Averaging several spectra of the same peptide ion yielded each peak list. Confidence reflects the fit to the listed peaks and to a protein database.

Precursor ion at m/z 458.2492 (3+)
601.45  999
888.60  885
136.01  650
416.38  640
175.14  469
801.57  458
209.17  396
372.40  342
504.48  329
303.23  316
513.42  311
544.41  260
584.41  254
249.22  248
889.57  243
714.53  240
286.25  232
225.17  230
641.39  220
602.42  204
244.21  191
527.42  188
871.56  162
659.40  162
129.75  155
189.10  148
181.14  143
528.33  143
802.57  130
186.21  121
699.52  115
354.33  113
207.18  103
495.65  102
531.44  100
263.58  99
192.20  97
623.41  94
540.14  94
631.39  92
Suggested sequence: IYAHSSIGQLQR
Match confidence: confident
PTMs: none; Calculated mass: 1371.7259 Da; Matched intensity: 71%; Order taken from the database: I1-A3
Peak labels:
601.45  999 [y5]
888.60  885 [y8]
136.01  650 [Imm-Y]
416.38  640 [y3]
175.14  469 [y1]
801.57  458 [y7]
209.17  396 [?]
372.40  342 [?]
504.48  329 [y9-H2O 2+]
303.23  316 [y2]
513.42  311 [y9 2+]
544.41  260 [y4]
584.41  254 [y5-NH3]
249.22  248 [a2]
889.57  243 [y8 M+1]
714.53  240 [y6]
286.25  232 [y2-NH3]
225.17  230 [?]
641.39  220 [b6-H2O]
602.42  204 [y5 M+1]
244.21  191 [?]
527.42  188 [?]
871.56  162 [y8-NH3]
659.40  162 [b6]
129.75  155 [?]
189.10  148 [?]
181.14  143 [?]
528.33  143 [?]
802.57  130 [y7 M+1]
186.21  121 [?]
699.52  115 [?]
354.33  113 [?]
207.18  103 [?]
495.65  102 [?]
531.44  100 [?]
263.58  99 [?]
192.20  97 [?]
623.41  94 [?]
540.14  94 [?]
631.39  92 [?]

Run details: Biological source: Zea mays. Which fragmentation method? HCD. Low-resolution MS/MS; allow 0.5 m/z on fragment masses.